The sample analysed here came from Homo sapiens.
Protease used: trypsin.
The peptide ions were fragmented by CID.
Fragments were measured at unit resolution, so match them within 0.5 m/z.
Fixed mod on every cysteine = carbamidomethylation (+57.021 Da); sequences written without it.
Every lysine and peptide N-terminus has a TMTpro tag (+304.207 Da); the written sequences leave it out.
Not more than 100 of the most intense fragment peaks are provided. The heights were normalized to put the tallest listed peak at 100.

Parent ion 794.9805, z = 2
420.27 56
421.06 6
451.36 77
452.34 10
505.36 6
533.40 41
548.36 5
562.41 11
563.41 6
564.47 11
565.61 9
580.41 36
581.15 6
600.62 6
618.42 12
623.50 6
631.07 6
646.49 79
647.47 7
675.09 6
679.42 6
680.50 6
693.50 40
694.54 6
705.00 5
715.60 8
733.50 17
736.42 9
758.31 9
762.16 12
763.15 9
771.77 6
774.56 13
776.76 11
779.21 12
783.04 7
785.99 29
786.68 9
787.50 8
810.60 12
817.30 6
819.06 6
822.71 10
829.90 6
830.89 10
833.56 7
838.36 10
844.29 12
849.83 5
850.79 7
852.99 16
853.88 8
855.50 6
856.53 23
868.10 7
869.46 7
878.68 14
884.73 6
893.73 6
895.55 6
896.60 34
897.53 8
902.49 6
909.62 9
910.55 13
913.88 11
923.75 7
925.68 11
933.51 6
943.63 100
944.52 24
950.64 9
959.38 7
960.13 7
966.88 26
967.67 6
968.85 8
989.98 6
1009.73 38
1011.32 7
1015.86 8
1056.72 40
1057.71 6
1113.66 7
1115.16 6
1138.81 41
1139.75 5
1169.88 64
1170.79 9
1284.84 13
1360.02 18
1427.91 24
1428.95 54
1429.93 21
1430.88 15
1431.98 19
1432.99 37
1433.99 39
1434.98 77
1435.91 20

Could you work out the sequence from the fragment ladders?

Converting the precursor at m/z 794.9805 (2+) to neutral mass gives 1587.946 Da.

y ions: C-terminus first, starting mass water plus a proton (19.018):
y1 451.36: +432.34 = K(+304.21)
y2 580.41: +129.05 = E
y3 693.50: +113.09 = L/I
y4 856.53: +163.03 = Y
y5 943.63: +87.10 = S
y6 1056.72: +113.09 = L/I
y7 1169.88: +113.16 = L/I
How far from the last y ion to MH+? 419.07 = D with the terminal +304.21

From a start of one proton (1.007), the b ions read from the N-terminal end:
b1 420.27: +419.26 = D with the terminal +304.21
b2 533.40: +113.13 = L/I
b3 646.49: +113.09 = L/I
b4 733.50: +87.01 = S
b5 896.60: +163.10 = Y
b6 1009.73: +113.13 = L/I
b7 1138.81: +129.08 = E
The gap from the last b ion to the whole peptide (MH+, less water) is 432.13, which corresponds to K(+304.21)

It matches DLISYLEK, which is 1587.937 Da by calculation. These steps cannot tell L from I.

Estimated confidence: very likely, 95%
Peak labels: [(943.63, "y5"), (646.49, "b3"), (451.36, "y1"), (1169.88, "y7"), (420.27, "b1"), (533.40, "b2"), (1138.81, "b7"), (1056.72, "y6"), (693.50, "y3"), (1009.73, "b6"), (580.41, "y2"), (896.60, "b5"), (785.99, "prec-H2O++"), (944.52, "y5 iso1"), (856.53, "y4"), (733.50, "b4"), (618.42, "a3"), (562.41, "y2-H2O"), (452.34, "y1 iso1"), (1170.79, "y7 iso1"), (715.60, "b4-H2O"), (897.53, "b5 iso1"), (647.47, "b3 iso1"), (694.54, "y3 iso1"), (1057.71, "y6 iso1"), (505.36, "a2"), (1139.75, "b7 iso1")]